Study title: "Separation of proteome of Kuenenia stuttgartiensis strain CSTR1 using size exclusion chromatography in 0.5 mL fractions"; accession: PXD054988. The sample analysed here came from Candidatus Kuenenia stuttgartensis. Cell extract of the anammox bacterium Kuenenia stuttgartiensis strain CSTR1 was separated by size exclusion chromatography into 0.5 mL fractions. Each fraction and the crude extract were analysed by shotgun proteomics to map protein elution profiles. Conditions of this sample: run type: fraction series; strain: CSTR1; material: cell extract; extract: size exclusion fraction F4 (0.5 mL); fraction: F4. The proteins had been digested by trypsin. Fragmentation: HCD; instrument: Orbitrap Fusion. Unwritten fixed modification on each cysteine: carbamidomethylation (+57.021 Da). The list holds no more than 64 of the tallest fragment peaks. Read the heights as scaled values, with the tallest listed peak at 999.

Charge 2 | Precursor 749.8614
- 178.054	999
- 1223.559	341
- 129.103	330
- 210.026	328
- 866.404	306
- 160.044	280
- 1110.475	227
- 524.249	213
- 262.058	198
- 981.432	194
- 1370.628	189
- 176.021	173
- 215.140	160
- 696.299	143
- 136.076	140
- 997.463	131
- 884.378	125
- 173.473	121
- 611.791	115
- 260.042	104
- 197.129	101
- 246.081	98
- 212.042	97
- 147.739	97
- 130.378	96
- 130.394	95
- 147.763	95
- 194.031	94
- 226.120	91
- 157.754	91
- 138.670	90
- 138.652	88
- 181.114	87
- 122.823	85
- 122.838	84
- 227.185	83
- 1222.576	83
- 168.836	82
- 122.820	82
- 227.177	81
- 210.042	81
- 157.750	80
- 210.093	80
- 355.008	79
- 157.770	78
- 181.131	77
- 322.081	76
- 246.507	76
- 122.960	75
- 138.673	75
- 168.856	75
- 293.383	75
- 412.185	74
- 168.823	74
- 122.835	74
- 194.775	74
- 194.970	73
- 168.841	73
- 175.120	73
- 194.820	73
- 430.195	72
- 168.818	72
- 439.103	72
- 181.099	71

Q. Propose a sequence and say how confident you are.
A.
* KFLEDGIGDGYER: almost certain

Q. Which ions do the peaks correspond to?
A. 175.12 is y1; 524.25 is y4; 696.30 is y6; 866.40 is y8; 981.43 is y9; 1110.48 is y10; 1223.56 is y11; 1370.63 is y12; 136.08 is imm Y

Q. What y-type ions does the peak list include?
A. y1, y4, y6, y8, y9, y10, y11 and y12.